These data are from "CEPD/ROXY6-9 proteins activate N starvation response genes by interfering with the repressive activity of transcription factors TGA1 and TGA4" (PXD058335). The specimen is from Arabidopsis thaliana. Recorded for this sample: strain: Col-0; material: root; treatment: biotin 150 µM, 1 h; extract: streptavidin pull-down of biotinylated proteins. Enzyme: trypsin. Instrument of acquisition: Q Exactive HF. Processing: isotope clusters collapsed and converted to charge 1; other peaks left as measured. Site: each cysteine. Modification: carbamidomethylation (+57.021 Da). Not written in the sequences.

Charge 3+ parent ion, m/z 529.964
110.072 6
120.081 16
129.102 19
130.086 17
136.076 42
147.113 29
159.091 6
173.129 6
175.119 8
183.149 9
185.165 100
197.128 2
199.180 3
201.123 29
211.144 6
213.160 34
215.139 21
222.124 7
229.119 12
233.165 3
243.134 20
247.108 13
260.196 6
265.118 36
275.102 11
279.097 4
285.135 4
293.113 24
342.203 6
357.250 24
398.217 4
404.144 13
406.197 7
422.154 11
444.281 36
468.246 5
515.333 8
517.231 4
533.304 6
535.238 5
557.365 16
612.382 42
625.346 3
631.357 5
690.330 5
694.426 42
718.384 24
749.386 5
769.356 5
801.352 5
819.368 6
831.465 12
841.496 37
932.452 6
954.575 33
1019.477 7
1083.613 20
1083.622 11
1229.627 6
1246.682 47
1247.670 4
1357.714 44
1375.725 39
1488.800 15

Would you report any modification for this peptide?
No reportable modification.

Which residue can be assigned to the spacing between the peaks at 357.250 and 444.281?
gap=87.031; residue=serine (S); residue mass=87.032

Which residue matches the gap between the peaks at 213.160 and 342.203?
Peak-to-peak difference 129.043; matches glutamate (E), residue mass 129.043.

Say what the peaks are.
y1 +K 147.113; y2 +L 260.196; y3 +P 357.250; y4 +S 444.281; y5 +I 557.365; y6 +H 694.426; y7 +F 841.496; y8 +L 954.575; y9 +E 1083.622; y10 +Y 1246.682; y11 +E 1375.725; y12 +L 1488.800; b2 +VL 213.160; b3 +E 342.203; y1-H2O 129.102; y1-NH3 130.086; y9-H2O 2+ 533.304; y11-H2O 1357.714; a2 185.165; internal IS-CO 173.129; internal PL-CO 183.149; internal IS 201.123; internal PL 211.144; internal LE-CO 215.139; internal LE 243.134; internal EY-CO 265.118; internal EY-H2O 275.102; internal FH 285.135; internal EY 293.113; internal LFH 398.217; internal EYE-H2O 404.144; internal LEY 406.197; internal EYE 422.154; internal LEYE 535.238; H immonium 110.072; F immonium 120.081; Y immonium 136.076

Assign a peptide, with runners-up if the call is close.
VLEYELFHISPLK (prob. 99%)

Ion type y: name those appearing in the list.
y1, y2, y3, y4, y5, y6, y7, y8, y9, y10, y11 and y12.